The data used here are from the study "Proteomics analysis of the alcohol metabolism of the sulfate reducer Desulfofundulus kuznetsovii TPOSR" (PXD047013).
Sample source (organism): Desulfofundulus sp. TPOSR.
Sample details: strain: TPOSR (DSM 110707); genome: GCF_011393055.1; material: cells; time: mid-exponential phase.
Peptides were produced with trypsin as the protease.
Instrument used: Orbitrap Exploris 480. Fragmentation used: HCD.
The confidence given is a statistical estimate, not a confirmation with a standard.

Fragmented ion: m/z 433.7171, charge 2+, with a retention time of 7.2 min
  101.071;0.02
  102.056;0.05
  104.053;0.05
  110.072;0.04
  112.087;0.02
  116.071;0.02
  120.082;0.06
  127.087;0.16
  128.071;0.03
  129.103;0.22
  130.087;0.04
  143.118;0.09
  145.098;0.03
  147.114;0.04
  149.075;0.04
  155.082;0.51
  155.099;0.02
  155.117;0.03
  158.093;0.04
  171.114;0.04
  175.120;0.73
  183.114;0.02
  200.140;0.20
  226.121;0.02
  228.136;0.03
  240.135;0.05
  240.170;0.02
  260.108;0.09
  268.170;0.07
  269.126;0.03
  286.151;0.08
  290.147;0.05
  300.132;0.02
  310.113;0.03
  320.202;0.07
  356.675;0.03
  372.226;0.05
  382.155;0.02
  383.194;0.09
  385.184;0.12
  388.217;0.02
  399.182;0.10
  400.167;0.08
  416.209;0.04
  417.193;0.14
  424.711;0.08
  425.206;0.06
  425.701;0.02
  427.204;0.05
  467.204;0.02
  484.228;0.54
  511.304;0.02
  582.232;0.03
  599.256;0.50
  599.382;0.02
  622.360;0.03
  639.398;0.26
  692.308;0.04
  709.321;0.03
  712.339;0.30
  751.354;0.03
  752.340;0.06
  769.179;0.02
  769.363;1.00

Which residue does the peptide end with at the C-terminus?
Arginine [R].

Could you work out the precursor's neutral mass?
865.420 Da. Working: subtract the proton mass 1.00728 from the m/z, then multiply by 2.

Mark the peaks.
110.072 (Imm-H) | 112.087 (Imm-R-NH3) | 127.087 (a2) | 143.118 (internal GL-CO) | 155.082 (b2) | 158.093 (y1-NH3) | 171.114 (internal GL) | 175.120 (y1) | 240.170 (a3) | 268.170 (b3) | 290.147 (y2) | 300.132 (y5++) | 310.113 (internal DGH) | 356.675 (y6++) | 383.194 (b4) | 385.184 (y7++) | 424.711 (precursor-H2O++) | 427.204 (y3) | 467.204 (y4-NH3) | 484.228 (y4) | 582.232 (y5-NH3) | 599.256 (y5) | 692.308 (b7) | 712.339 (y6) | 751.354 (y7-H2O) | 752.340 (y7-NH3) | 769.363 (y7)

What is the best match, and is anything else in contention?
PGLDGHDR (90%)

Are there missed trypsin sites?
No site was missed.

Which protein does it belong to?
Methylmalonyl-CoA mutase (GFC01_09010, A0A6N7IQV1, Desulfofundulus thermobenzoicus), residues 13 to 20; the same sequence is also encoded elsewhere (other genes: 3).

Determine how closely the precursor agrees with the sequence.
The m/z calculates to 433.7094, so the error is +17.8 ppm.

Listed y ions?
y1, y2, y3, y4, y5, y6 and y7.